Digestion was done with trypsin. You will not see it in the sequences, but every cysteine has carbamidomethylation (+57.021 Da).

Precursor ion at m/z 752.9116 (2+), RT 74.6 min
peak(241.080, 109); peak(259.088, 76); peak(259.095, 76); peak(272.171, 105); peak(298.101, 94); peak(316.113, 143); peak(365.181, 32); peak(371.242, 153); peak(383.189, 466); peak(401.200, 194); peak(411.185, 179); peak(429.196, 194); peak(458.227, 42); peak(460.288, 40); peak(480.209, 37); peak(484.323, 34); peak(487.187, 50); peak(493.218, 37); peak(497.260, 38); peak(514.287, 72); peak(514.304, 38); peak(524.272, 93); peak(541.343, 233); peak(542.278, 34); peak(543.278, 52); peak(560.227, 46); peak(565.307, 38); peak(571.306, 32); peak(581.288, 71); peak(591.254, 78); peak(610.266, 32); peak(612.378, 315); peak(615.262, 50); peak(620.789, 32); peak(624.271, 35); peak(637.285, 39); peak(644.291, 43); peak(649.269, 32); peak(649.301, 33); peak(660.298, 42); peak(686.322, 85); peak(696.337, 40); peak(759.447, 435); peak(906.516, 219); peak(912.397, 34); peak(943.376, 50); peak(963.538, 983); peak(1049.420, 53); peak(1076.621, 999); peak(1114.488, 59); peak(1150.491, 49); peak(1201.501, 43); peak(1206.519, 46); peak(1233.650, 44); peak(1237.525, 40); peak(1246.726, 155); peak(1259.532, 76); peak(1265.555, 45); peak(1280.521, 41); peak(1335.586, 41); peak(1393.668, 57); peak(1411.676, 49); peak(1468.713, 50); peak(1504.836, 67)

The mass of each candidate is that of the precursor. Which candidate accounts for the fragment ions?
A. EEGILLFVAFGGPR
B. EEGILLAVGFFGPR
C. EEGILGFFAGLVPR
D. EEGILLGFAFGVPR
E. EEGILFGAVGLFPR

The answer is C.

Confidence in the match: 99%
Peak labels:
m/z 241.080: b(2)-H2O
m/z 259.095: b(2)
m/z 272.171: y(2)
m/z 298.101: b(3)-H2O
m/z 316.113: b(3)
m/z 371.242: y(3)
m/z 401.200: a(4)
m/z 411.185: b(4)-H2O
m/z 429.196: b(4)
m/z 484.323: y(4)
m/z 514.287: a(5)
m/z 524.272: b(5)-H2O
m/z 541.343: y(5)
m/z 542.278: b(5)
m/z 581.288: b(6)-H2O
m/z 612.378: y(6)
m/z 759.447: y(7)
m/z 906.516: y(8)
m/z 963.538: y(9)
m/z 1076.621: y(10)
m/z 1233.650: b(12)
m/z 1246.726: y(12)